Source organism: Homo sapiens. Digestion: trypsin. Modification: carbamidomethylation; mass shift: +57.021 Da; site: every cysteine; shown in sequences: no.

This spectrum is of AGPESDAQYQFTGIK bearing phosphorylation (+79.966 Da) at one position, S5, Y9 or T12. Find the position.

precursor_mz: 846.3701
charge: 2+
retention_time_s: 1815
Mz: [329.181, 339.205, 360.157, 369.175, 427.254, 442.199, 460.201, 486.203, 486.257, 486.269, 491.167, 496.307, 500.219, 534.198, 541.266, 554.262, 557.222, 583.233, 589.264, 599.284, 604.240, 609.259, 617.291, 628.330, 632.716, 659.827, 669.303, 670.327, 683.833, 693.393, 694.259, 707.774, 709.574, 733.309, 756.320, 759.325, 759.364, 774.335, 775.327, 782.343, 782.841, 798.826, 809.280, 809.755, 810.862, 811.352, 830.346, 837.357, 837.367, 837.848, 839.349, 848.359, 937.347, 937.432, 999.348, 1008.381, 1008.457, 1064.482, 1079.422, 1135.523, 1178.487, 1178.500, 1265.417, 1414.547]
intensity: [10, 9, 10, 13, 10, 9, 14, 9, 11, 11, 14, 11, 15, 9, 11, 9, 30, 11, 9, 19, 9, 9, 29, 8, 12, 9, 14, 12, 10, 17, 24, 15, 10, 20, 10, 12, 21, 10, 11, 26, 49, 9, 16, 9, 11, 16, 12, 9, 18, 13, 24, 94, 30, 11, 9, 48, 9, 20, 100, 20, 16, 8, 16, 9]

With the modification at Y9, the peptide reads AGPESDAQY[Phospho]QFTGIK. Compatible with y6 at 693.393 and b9 at 999.348: Y9. Not compatible: T12. Y9, not S5, is consistent with b6 at 557.222, y8 at 1064.482 and y9 at 1135.523.

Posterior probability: 0.99
Explained peaks: 442.20 -> b5 | 460.20 -> y7-NH3^2 | 557.22 -> b6 | 669.30 -> y11^2 | 693.39 -> y6 | 756.32 -> b8 | 782.34 -> y13^2 | 782.84 -> y13^2 13C | 810.86 -> y14^2 | 837.37 -> p-H2O^2 | 837.85 -> p-NH3^2 | 999.35 -> b9 | 1064.48 -> y8 | 1135.52 -> y9 | 1414.55 -> b13-H2O